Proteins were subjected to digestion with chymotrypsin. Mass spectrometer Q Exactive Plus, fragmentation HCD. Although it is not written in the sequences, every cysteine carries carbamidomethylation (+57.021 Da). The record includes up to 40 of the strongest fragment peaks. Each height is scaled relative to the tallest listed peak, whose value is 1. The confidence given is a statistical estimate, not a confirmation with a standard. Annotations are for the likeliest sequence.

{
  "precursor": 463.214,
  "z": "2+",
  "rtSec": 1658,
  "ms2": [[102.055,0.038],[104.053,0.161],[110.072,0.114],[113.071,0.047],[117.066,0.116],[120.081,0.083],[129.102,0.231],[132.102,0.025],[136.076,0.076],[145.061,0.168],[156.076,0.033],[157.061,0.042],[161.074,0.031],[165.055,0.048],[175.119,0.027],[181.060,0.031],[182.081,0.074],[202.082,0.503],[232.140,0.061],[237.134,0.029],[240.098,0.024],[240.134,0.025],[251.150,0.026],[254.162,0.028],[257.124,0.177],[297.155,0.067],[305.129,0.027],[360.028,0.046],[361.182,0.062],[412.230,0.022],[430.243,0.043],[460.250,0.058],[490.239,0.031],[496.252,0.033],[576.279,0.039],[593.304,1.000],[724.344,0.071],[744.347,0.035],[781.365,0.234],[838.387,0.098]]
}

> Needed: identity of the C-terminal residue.
Tyrosine, i.e. Y.

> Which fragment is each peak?
- 104.053: immonium M
- 117.066: a2
- 136.076: immonium Y
- 145.061: b2
- 182.081: y1
- 202.082: b3
- 254.162: internal PR
- 297.155: y5 2+
- 412.230: internal PRAS
- 496.252: y4
- 576.279: y5-NH3
- 593.304: y5
- 724.344: y6
- 744.347: b8
- 781.365: y7
- 838.387: y8

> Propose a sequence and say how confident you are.
1. SGGMPRASY | 99%

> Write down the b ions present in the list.
b2, b3 and b8.

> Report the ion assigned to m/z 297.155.
Peak m/z 297.155 -> y5 2+: the last 5 residues (PRASY), charge 2+.